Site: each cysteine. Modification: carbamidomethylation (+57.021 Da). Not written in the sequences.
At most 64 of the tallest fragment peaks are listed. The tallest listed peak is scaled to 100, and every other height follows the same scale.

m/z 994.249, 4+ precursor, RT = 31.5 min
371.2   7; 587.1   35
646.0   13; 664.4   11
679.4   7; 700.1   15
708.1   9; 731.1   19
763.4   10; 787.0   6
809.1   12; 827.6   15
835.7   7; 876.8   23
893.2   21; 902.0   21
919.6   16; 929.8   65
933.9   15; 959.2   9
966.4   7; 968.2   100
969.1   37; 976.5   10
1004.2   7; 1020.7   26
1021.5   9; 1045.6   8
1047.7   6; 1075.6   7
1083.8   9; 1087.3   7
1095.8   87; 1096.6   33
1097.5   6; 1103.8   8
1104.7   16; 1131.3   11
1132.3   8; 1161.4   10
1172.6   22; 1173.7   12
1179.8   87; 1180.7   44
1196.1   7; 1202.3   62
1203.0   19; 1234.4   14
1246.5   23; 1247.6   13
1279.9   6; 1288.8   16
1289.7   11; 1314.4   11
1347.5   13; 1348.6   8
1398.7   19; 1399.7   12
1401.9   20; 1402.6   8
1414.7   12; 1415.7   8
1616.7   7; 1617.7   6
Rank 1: LEQPEEDKYSKPTAPAPSAPPSPSAPEPPKADLFEQK
Probability: 0.99
Modifications: none
Formula: C178H273N43O60
Matched intensity: 61%
Backbone bonds with an ion: 15 of 36
Precursor neutral mass: 3972.967 Da
Residues whose order the peaks leave open: L1-Q3, P4-E6, K8-K11, P12-A14, P17-A19, P21-S22, P23-S24, P26-E27, P29-D32, L33-K37
What each peak is: 371.2 b3; 587.1 y10++; 646.0 y18+++; 664.4 y5; 700.1 y12++; 787.0 y23+++; 809.1 b14++; 827.6 y15++; 835.7 b24+++; 876.8 y26+++; 893.2 b16++; 919.6 y17++; 968.2 y18++; 1020.7 b19++; 1045.6 y30+++; 1075.6 y9; 1083.8 y31+++; 1095.8 y21++; 1131.3 y22++; 1161.4 b22++; 1172.6 y10; 1173.7 y10 13C; 1179.8 y23++; 1202.3 y34+++; 1288.8 b25++; 1314.4 y26++; 1347.5 b11; 1348.6 b11 13C; 1398.7 y12; 1399.7 y12 13C; 1401.9 b27++; 1616.7 b14; 1617.7 b14 13C

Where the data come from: Recorded for this sample: run type: standard; material: synthetic tryptic peptide pool. The instrument in this experiment was Orbitrap Fusion ETD; ions were fragmented by CID. The fragment scans are low resolution (about ±0.5 m/z). These are synthetic peptides, not a digest.